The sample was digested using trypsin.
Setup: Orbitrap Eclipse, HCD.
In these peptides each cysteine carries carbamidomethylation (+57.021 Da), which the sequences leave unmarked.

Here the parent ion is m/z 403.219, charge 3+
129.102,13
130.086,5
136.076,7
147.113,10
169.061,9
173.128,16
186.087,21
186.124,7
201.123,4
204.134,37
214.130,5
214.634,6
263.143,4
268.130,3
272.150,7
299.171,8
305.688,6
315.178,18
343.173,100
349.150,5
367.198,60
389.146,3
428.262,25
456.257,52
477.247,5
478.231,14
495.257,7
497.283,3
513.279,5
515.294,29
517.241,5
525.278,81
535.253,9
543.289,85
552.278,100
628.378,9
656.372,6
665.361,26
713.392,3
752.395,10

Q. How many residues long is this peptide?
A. 11 residues long.

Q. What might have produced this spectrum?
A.
1. RGEISLGQYGK (near certain)

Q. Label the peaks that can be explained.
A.
552.278 y5
343.173 b3
543.289 b5
525.278 b5-H2O
367.198 y3
456.257 b4
204.134 y2
515.294 a5
665.361 y6
428.262 a4
186.087 internal GQ
315.178 a3
173.128 internal IS-CO
478.231 y4-NH3
129.102 y1-H2O
147.113 y1
752.395 y7
628.378 a6
535.253 y5-NH3
299.171 internal LGQ
186.124 y2-H2O
495.257 y4
136.076 imm Y
272.150 b5²⁺
656.372 b6
214.130 b2
477.247 y4-H2O
130.086 y1-NH3
349.150 internal GQY
263.143 b5-H2O²⁺
201.123 internal IS
713.392 b7
268.130 y5-NH3²⁺

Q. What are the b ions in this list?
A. b2, b3, b4, b5, b6 and b7.

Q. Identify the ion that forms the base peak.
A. m/z 552.278 = y5; the last 5 residues (GQYGK), charge 1+.

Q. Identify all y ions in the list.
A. y1, y2, y3, y4, y5, y6 and y7.

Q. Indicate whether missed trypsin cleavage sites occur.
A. The peptide has 1, after R1.